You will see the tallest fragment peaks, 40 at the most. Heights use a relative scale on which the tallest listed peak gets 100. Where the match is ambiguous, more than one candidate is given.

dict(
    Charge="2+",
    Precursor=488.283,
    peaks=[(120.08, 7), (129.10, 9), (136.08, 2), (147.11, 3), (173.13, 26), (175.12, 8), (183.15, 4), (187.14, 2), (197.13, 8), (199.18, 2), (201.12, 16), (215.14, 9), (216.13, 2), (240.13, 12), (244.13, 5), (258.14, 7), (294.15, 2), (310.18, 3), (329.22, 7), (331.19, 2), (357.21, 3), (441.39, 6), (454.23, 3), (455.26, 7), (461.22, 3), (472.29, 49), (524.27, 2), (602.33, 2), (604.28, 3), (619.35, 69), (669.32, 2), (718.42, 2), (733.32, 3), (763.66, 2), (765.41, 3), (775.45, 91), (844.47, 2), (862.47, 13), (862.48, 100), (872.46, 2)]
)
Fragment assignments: 175.12 [y1] | 472.29 [y4] | 619.35 [y5] | 310.18 [y5²⁺] | 718.42 [y6] | 775.45 [y7] | 862.48 [y8] | 201.12 [b2] | 258.14 [b3] | 357.21 [b4] | 455.26 [y4-NH3] | 602.33 [y5-NH3] | 844.47 [y8-H2O] | 240.13 [b3-H2O] | 173.13 [a2] | 329.22 [a4] | 197.13 [internal PV] | 244.13 [internal SGV] | 120.08 [immonium F]
Possible identities:
  ISGVFPVTR, probability 0.99
Modified residues: none | Elemental formula: C45H74N12O12 | Monoisotopic mass: 974.5549 Da | Cleavages seen: 6 of 8 | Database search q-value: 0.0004 | Residues whose order the peaks leave open: P6-T8

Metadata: Organism of origin: Arabidopsis thaliana. The sample: strain: Col-0; extract: anti-YFP co-immunoprecipitate. Cleavage enzyme: trypsin. The data come from Q Exactive. Multiply charged fragments may be listed at their singly charged m/z, since the data were charge-deconvoluted.